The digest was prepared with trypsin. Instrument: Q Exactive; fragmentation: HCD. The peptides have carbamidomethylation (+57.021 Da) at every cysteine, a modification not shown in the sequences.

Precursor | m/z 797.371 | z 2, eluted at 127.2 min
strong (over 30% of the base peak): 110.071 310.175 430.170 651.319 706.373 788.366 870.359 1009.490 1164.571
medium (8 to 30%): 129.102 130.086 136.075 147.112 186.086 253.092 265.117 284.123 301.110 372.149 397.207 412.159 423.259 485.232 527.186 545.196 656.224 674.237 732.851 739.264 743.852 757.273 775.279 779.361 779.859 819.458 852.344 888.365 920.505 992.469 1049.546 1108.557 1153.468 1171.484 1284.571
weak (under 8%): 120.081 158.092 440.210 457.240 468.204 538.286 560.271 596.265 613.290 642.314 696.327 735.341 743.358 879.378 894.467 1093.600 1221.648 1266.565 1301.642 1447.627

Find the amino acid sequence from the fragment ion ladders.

Precursor record: m/z 797.371 | charge 2+ | neutral mass 1592.727 Da.

Stepping through the y ions from the C-terminus, beginning from water plus a proton (19.018):
y1 147.112: +128.094 = K
y2 310.175: +163.063 = Y
y3 423.259: +113.084 = L/I
y4 538.286: +115.027 = D
y6 706.373: +168.087 = maybe A + P; order not shown
y7 819.458: +113.085 = L/I
y8 920.505: +101.047 = T
y9 1049.546: +129.041 = E
y10 1164.571: +115.025 = D
y11 1301.642: +137.071 = H
Gap from the last y ion to MH+: 292.09 = maybe E + Y; order not shown

In the b series, reading runs from the N-terminus and begins at a proton (1.007):
b? 430.170: +429.163 = an unassigned stretch
b? 545.196: +115.026 = D
b? 674.237: +129.041 = E
b? 775.279: +101.042 = T
b? 888.365: +113.086 = L/I
b? 1171.484: +283.119 = maybe P + W; order not shown
b? 1284.571: +113.087 = L/I
b? 1447.627: +163.056 = Y
From: last b ion; to: whole peptide (MH+ - H2O); difference: 128.10 = K

These singly charged ions give only part of the sequence: <gap 292.09>HDETL<gap 168.087>DLYK. L is written for L/I.

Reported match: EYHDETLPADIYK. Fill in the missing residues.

Gap 292.09 -> EY (292.106)
Gap 168.087 -> PA (168.090)
The peptide's calculated mass is 1592.736 Da.

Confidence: 99%
Ion assignments:
147.112 → y1
310.175 → y2
423.259 → y3
538.286 → y4
706.373 → y6
819.458 → y7
920.505 → y8
1049.546 → y9
1164.571 → y10
1301.642 → y11
651.319 → y11^2
732.851 → y12^2
430.170 → b3
545.196 → b4
674.237 → b5
775.279 → b6
888.365 → b7
1171.484 → b10
1284.571 → b11
1447.627 → b12
129.102 → y1-H2O
130.086 → y1-NH3
642.314 → y11-H2O^2
412.159 → b3-H2O
527.186 → b4-H2O
656.224 → b5-H2O
757.273 → b6-H2O
870.359 → b7-H2O
1153.468 → b10-H2O
1266.565 → b11-H2O
265.117 → a2
788.366 → precursor-H2O^2
253.092 → HD internal
284.123 → PAD internal
397.207 → LPAD internal
560.271 → PADIY internal
110.071 → immonium H
136.075 → immonium Y